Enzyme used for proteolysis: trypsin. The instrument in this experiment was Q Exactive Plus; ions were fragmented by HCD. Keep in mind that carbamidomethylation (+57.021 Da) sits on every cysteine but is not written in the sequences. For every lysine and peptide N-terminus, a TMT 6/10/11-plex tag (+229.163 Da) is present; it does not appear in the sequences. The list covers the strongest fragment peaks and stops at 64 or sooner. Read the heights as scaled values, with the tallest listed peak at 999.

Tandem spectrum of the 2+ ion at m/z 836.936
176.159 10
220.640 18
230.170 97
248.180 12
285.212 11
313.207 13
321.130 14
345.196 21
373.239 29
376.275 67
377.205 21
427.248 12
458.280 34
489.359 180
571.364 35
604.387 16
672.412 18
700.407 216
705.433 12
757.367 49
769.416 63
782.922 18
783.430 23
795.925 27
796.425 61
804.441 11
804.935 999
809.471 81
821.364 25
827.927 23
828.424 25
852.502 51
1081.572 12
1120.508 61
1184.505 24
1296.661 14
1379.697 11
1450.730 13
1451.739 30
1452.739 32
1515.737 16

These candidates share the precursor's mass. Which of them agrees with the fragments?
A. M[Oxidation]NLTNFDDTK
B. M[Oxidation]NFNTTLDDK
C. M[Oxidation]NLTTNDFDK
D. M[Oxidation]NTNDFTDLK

Answer D: M[Oxidation]NTNDFTDLK.

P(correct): 99%
Ion assignments: y(1) at 376.275, y(2) at 489.359, y(3) at 604.387, y(4) at 705.433, y(5) at 852.502, y(7) at 1081.572, y(9) at 1296.661, b(1) at 377.205, b(5) at 821.364, b(8) at 1184.505, b(2)-CH4SO at 427.248, b(5)-CH4SO at 757.367, b(8)-CH4SO at 1120.508, parent-CH4SO++ at 804.935, parent-H2O++ at 827.927, parent-NH3++ at 828.424, intact tag at 230.170